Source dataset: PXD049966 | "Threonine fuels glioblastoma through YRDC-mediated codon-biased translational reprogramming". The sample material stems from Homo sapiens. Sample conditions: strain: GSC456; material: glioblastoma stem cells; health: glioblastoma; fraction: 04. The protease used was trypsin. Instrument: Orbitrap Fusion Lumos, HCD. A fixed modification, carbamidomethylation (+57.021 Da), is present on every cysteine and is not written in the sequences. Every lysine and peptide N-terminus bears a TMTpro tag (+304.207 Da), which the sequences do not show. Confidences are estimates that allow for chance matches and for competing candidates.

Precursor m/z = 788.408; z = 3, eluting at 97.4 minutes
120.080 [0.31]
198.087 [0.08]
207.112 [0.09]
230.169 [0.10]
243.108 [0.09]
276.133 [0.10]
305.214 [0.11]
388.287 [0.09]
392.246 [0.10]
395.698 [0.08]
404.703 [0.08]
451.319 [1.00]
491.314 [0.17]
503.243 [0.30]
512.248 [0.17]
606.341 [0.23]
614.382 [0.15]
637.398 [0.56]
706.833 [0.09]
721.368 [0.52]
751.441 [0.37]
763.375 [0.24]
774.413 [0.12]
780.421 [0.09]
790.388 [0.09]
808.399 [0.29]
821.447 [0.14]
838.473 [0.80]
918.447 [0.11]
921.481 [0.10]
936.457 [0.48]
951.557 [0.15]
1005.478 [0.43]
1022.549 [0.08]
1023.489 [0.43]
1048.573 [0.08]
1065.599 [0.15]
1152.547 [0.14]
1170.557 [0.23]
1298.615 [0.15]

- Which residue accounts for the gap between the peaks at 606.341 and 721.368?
  A difference of 115.027 is observed; it matches aspartate (D), residue mass 115.027.

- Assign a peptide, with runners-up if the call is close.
  SVDDSQSFQNLSNWK [near certain]

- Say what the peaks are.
  m/z 451.32: y1
m/z 838.47: y4
m/z 637.40: y2
m/z 721.37: b4
m/z 936.46: b6
m/z 1023.49: b7
m/z 1005.48: b7-H2O
m/z 751.44: y3
m/z 120.08: imm F
m/z 808.40: b5
m/z 1170.56: b8
m/z 606.34: b3
m/z 491.31: b2
m/z 951.56: y5
m/z 1298.62: b9
m/z 1065.60: y6
m/z 1152.55: b8-H2O
m/z 821.45: y4-NH3
m/z 918.45: b6-H2O
m/z 305.21: intact tag
m/z 276.13: int(FQ)
m/z 392.25: b1
m/z 790.39: b5-H2O
m/z 243.11: int(QN)
m/z 1048.57: y6-NH3

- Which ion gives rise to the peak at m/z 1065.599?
  mz=1065.599; ion=y6; description=the last 6 residues (NLSNWK), charge 1+

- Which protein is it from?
  Ras-related protein Rab-9A (RAB9A, P51151), residues 88 to 102.